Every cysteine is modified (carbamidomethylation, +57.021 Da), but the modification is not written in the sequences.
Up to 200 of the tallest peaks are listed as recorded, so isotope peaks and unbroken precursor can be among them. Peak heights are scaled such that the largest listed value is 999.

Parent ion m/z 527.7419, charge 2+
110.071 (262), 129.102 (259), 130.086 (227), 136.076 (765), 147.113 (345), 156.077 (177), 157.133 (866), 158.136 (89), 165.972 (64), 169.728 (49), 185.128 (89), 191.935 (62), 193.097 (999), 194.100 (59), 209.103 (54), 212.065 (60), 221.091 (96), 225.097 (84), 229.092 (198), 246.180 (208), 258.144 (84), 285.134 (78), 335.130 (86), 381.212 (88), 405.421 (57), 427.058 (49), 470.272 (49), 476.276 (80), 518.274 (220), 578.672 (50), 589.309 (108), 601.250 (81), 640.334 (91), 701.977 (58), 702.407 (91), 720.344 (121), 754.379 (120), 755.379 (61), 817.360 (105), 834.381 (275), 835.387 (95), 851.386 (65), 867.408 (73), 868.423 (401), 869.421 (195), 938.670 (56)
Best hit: GYNMAHFSK (firm)
Modified residues: none | Formula: C47H67N13O13S | Matched intensity: 54% | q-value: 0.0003
Fragment annotation: {"193.097": "a2", "136.076": "Imm-Y", "147.113": "y1", "834.381": "y7", "110.071": "Imm-H", "129.102": "y1-H2O", "130.086": "y1-NH3", "518.274": "y4", "720.344": "y6", "589.309": "y5", "817.360": "y7-NH3", "221.091": "b2", "835.387": "y7 iso1", "381.212": "y3", "335.130": "b3", "285.134": "int HF", "194.100": "a2 iso1", "209.103": "int AH"}

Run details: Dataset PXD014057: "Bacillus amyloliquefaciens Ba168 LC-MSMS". The sample under study is from Bacillus amyloliquefaciens. Shotgun proteomic profiling of the secreted proteins of the biocontrol strain Bacillus amyloliquefaciens Ba168 to identify antimicrobial proteins active against apple blue mold (Penicillium expansum). A single culture supernatant protein sample was analysed; no comparative groups. Recorded for this sample: strain: Ba168 (CGMCC 6462); material: culture supernatant proteins; medium: inorganic nitrogen medium (glucose, ammonium sulfate); time: 72 h; extract: ammonium sulfate precipitate, tryptic digest. Proteins were subjected to digestion with trypsin. Measurements were performed with Q Exactive as the instrument.